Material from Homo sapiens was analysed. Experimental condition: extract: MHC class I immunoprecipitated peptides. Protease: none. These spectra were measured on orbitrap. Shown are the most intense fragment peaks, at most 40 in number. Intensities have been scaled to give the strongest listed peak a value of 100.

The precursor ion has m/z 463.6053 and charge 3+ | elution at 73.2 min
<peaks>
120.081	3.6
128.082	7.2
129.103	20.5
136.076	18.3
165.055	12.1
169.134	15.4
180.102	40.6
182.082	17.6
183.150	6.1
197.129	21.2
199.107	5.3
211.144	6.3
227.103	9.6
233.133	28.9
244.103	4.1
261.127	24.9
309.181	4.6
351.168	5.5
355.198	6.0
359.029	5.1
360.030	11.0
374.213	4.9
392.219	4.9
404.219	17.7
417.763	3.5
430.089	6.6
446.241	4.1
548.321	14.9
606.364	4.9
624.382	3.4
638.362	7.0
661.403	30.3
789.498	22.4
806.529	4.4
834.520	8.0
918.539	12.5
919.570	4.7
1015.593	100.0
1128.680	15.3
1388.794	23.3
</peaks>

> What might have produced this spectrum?
LM[+15.9949]LPEKLRPLY, probability 99%

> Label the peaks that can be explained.
136.076 (imm Y); 182.082 (y1); 183.150 (internal LP-CO); 197.129 (b2-CH4SO); 199.107 (internal PE-CO); 211.144 (internal LP); 227.103 (internal PE); 233.133 (a2); 261.127 (b2); 355.198 (internal PEK); 374.213 (b3); 392.219 (y3); 548.321 (y4); 606.364 (y10-CH4SO(2+)); 624.382 (internal PEKLR); 638.362 (y10(2+)); 661.403 (y5); 789.498 (y6); 918.539 (y7); 1015.593 (y8); 1128.680 (y9); 1388.794 (precursor)

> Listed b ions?
b2 and b3.